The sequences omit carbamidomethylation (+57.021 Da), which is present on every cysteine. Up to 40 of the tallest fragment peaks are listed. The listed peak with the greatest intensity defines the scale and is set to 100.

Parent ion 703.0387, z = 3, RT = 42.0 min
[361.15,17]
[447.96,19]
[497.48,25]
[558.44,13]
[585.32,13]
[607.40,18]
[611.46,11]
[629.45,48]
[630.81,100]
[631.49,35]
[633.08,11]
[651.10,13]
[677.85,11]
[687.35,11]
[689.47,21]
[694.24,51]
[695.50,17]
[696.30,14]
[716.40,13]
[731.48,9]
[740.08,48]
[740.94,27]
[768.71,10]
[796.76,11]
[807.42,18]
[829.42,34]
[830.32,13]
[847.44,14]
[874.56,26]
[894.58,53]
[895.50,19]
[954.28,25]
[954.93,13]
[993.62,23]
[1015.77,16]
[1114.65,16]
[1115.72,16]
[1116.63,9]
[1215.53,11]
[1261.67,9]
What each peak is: 630.81 [y12^2] | 894.58 [y8] | 694.24 [y6] | 629.45 [b6] | 740.08 [y14^2] | 829.42 [b8-H2O or b16-H2O^2] | 954.28 [y18^2] | 497.48 [y9^2] | 993.62 [y9] | 895.50 [y8 iso1] | 447.96 [y8^2] | 607.40 [b12^2] | 807.42 [y7] | 361.15 [y3] | 1114.65 [b11] | 847.44 [b8] | 716.40 [b7] | 651.10 [b13^2] | 611.46 [b6-H2O] | 796.76 [y15^2]
Ranked matches:
* SISDLISMPGLVSLDFADVK (confidence 99%)
PTMs: none | Chemical formula: C94H155N21O31S | Calculated mass: 2106.0919 Da | Bond coverage: 10 of 19 | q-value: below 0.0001 | Protein: Cell division protein FtsZ (ftsZ, A0AAC9QXG7) | Taxon: Eubacterium limosum | Residues whose order the peaks leave open: S1-I2, S3-L5, P9-L11, D15-A17, D18-K20

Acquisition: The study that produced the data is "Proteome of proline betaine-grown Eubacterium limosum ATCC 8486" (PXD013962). The sample was prepared from Eubacterium limosum. Experimental condition: strain: ATCC 8486; material: cells; medium: defined medium with 50 mM proline betaine; treatment: growth substrate proline betaine. Protease: trypsin. Instrument for these spectra: Orbitrap Fusion. The fragment scans are low resolution (about ±0.5 m/z).